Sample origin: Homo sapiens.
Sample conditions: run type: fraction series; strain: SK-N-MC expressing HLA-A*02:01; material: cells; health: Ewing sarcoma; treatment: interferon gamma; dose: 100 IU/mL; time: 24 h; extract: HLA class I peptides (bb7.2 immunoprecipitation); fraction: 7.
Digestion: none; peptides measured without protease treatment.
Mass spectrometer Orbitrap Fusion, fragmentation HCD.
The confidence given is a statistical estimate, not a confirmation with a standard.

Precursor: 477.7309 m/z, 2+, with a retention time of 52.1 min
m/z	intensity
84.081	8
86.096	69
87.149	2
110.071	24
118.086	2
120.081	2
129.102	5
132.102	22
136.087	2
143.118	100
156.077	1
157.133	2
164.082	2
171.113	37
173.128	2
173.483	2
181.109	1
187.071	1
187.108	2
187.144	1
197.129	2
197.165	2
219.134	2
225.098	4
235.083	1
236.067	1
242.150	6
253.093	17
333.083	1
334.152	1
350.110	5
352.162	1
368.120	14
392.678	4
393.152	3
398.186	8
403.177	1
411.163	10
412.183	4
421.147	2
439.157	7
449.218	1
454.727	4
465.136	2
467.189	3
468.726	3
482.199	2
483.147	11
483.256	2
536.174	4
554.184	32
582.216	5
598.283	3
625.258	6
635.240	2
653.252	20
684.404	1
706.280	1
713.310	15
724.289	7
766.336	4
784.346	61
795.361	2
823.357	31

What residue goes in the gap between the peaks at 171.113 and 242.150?
Difference 71.037, in line with alanine (A) (residue mass 71.037).

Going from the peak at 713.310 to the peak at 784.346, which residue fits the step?
For a gap of 71.036, the match is alanine (A), with residue mass 71.037.

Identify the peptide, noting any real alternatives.
GLADDHDVL (99%)

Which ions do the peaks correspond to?
132.102 is y1; 483.256 is y4; 598.283 is y5; 713.310 is y6; 784.346 is y7; 392.678 is y7++; 449.218 is y8++; 171.113 is b2; 242.150 is b3; 724.289 is b7; 823.357 is b8; 412.183 is b8++; 766.336 is y7-H2O; 706.280 is b7-H2O; 403.177 is b8-H2O++; 143.118 is a2; 795.361 is a8; 468.726 is precursor-H2O++; 187.071 is AD internal; 225.098 is DH-CO internal; 253.093 is DH internal; 352.162 is HDV internal; 368.120 is DDH internal; 439.157 is ADDH internal; 467.189 is DHDV internal; 483.147 is DDHD internal; 86.096 is imm L/I; 110.071 is imm H

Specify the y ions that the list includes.
y1, y4, y5, y6, y7 and y8.